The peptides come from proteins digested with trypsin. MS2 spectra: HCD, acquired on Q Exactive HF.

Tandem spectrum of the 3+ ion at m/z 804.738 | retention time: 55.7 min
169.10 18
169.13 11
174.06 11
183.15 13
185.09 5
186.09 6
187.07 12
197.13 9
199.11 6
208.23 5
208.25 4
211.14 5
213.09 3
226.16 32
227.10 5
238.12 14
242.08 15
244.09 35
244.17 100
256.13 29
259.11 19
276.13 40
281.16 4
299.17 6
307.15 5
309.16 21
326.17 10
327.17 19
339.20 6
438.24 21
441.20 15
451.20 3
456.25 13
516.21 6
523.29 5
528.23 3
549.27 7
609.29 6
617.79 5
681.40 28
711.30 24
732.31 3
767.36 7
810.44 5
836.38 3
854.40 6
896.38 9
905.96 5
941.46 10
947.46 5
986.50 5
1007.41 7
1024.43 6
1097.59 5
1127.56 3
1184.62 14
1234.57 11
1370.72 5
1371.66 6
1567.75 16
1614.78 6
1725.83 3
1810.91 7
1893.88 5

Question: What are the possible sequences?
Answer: {"FQPASAPVEDSVSSTVEPKPDPK": 0.99}

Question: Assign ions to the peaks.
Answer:
* 244.17 = y2
* 276.13 = b2
* 226.16 = y2-H2O
* 256.13 = int PAS
* 681.40 = y6
* 438.24 = y4-H2O
* 259.11 = b2-NH3
* 327.17 = int PASA
* 441.20 = int PVED
* 238.12 = int PAS-H2O
* 1184.62 = y11
* 456.25 = y4
* 326.17 = int PVE
* 1810.91 = y17
* 1614.78 = y15
* 1370.72 = y13
* 810.44 = y7
* 523.29 = int PASAPV
* 1097.59 = y10
* 905.96 = y17++
* 528.23 = int PVEDS
Likely co-fragmented peptide: DAGMPIQGQPC[Carbamidomethyl]FC[Carbamidomethyl]K, charge 2, m/z 804.85; its peaks: b2 187.07, b3 244.09, y2 307.15, y5 711.30, y7 896.38, y8 1024.43, y10 1234.57